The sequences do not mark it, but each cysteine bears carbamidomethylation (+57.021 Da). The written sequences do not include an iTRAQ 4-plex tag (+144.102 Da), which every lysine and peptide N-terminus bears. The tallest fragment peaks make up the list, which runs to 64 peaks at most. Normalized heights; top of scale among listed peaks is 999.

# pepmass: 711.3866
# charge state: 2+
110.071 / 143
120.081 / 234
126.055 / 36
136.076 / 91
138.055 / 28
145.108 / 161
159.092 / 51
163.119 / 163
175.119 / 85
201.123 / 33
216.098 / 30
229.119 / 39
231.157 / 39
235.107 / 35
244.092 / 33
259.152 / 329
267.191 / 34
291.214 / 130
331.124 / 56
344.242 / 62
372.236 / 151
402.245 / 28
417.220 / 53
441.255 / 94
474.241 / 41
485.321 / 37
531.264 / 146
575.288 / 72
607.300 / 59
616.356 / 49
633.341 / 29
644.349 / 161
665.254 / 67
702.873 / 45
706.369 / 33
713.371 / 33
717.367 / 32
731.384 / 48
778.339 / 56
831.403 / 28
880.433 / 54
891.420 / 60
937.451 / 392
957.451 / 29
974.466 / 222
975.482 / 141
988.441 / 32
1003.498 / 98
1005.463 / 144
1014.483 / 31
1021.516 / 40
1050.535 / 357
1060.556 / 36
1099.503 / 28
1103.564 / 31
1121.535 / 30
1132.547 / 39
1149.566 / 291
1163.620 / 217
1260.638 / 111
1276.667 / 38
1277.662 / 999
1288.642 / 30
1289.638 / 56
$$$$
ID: NIIGYFEQK with a sodium ion in place of a proton (+21.982 Da) (unlocalised)
Probability: 90%
From protein: Endoplasmic reticulum resident protein 44 (Erp44, Q9D1Q6)
Residues: 162-170
Protein's organism: Mus musculus
Neutral mass: 1420.759 Da
Explained peaks:
imm F 120.081
imm Y 136.076
tag ion 145.108
a1 231.157
b1 259.152
y1 291.214
a2 344.242
b2 372.236
y2-NH3 402.245
b3 485.321
precursor-NH3(2+) 702.873
y4 717.367
y5 880.433
y6 937.451
b7 1003.498
y7 1050.535
y8 1163.620

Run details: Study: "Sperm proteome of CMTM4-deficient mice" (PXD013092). Sample origin: Mus musculus. Sample conditions: material: sperm; itraq mix: Cmtm4 knockout and wild type. Peptides were produced with trypsin as the protease. MS instrument: Q Exactive.